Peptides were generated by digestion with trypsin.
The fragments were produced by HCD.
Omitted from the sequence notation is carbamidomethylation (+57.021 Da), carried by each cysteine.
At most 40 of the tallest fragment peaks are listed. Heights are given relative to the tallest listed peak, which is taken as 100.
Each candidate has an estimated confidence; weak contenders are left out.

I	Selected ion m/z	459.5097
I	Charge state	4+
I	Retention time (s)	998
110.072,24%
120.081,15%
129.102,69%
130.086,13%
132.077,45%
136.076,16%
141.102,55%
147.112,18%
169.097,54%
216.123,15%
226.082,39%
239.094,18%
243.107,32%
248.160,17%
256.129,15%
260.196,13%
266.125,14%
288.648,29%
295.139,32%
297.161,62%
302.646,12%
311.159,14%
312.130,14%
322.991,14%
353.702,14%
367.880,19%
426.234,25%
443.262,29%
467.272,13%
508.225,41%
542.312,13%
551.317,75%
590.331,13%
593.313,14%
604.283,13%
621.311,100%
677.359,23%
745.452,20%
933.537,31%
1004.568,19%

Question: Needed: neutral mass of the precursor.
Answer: First m/z − 1.00728, then × 4: 1834.010 Da.

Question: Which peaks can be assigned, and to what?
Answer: y1 (147.112) | y2 (248.160) | y8 (745.452) | y10 (933.537) | y10^2 (467.272) | y11 (1004.568) | y12^2 (551.317) | y12^3 (367.880) | b3 (266.125) | b5 (508.225) | b6 (621.311) | b6^2 (311.159) | y1-H2O (129.102) | y1-NH3 (130.086) | y12-H2O^2 (542.312) | b6-NH3 (604.283) | b6-NH3^2 (302.646) | a6 (593.313) | int. PA-CO (141.102) | int. PA (169.097) | int. QN (243.107) | int. PAS (256.129) | immonium H (110.072)

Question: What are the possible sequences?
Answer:
* GAHQNIIPASTGAAKAVTK - 0.99

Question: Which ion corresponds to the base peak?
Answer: What appears at m/z 621.311 is b6, namely the first 6 residues (GAHQNI), charge 1+.

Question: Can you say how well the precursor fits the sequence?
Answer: The calculated m/z comes out at 459.5088, for an error of +2.0 ppm.

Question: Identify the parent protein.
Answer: Glyceraldehyde-3-phosphate dehydrogenase, testis-specific (GAPDHS, O14556), residues 273 to 291.

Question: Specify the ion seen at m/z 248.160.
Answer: The peak at m/z 248.160 is assigned to y2, which represents the last 2 residues (TK), charge 1+.